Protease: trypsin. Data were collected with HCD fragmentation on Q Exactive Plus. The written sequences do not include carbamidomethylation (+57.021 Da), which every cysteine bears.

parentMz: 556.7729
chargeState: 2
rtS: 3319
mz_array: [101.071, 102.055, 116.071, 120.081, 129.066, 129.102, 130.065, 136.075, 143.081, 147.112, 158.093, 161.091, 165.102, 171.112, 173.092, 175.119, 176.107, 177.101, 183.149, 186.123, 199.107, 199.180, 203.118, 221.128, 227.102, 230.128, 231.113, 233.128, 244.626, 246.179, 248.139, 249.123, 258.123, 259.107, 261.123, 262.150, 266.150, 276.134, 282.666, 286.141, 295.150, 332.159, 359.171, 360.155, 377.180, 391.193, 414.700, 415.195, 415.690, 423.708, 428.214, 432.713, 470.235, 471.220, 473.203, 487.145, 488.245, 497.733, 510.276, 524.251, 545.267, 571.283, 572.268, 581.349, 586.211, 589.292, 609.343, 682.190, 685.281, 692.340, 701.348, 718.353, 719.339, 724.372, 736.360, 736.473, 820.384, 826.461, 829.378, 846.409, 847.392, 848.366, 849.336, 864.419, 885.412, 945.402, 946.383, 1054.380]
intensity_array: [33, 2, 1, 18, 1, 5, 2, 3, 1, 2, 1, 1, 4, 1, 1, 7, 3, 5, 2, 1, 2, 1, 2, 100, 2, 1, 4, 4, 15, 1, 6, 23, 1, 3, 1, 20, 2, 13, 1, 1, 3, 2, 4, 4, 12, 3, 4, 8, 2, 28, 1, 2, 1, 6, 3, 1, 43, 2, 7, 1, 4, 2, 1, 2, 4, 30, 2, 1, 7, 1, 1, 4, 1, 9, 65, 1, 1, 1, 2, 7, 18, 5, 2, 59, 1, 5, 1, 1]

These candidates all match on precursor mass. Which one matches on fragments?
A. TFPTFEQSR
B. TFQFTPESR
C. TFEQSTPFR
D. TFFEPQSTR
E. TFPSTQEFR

Which one? B, TFQFTPESR. Matched b and y ions by option: 5 for A, 13 for B, 4 for C, 4 for D and 4 for E.

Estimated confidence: confident
Annotation: {"101.071": "immonium Q", "102.055": "immonium E", "120.081": "immonium F", "158.093": "y1-NH3", "171.112": "internal TP-CO", "175.119": "y1", "199.107": "internal TP", "221.128": "a2", "227.102": "internal PE", "231.113": "b2-H2O", "244.626": "y4²⁺", "248.139": "internal FQ-CO", "249.123": "b2", "262.150": "y2", "276.134": "internal FQ", "286.141": "y5-H2O²⁺", "295.150": "y5²⁺", "359.171": "b3-H2O", "360.155": "b3-NH3", "377.180": "b3", "391.193": "y3", "423.708": "y7-H2O²⁺", "432.713": "y7²⁺", "470.235": "y4-H2O", "471.220": "y4-NH3", "488.245": "y4", "497.733": "y8-NH3²⁺", "524.251": "b4", "571.283": "y5-H2O", "572.268": "y5-NH3", "589.292": "y5", "718.353": "y6-H2O", "719.339": "y6-NH3", "736.360": "y6", "846.409": "y7-H2O", "847.392": "y7-NH3", "864.419": "y7"}